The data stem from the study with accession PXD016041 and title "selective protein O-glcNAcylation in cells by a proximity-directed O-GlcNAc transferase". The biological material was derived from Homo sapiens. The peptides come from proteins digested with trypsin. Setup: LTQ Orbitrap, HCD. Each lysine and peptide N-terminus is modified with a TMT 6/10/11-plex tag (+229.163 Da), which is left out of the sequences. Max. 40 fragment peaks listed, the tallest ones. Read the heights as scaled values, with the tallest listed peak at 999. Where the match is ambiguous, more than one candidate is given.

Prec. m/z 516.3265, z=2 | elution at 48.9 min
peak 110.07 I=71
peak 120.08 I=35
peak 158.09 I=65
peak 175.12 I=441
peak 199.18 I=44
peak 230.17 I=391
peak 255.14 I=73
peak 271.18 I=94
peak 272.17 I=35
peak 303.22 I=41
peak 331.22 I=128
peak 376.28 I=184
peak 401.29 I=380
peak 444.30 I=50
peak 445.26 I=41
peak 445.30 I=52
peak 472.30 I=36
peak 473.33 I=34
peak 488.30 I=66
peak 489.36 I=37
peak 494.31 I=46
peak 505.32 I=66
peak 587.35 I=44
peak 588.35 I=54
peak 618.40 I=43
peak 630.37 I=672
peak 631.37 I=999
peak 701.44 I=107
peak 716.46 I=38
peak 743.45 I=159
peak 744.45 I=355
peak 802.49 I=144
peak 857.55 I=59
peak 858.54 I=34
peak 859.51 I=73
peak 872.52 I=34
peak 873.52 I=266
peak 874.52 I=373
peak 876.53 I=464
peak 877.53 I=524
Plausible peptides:
1. TIADIIR at M+1: 85%
Calculated mass: 1029.6385 Da
Cleavages seen: 5 of 6
Order not shown by the fragments: A3-D4
Peak assignments:
y1	175.12
y3	401.29
y5	587.35
b1	331.22
b2	444.30
b4	630.37
b5	743.45
y1-NH3	158.09
y2-NH3	271.18
a1	303.22
intact tag	230.17
y5 isotope	588.35
b4 isotope	631.37
b5 isotope	744.45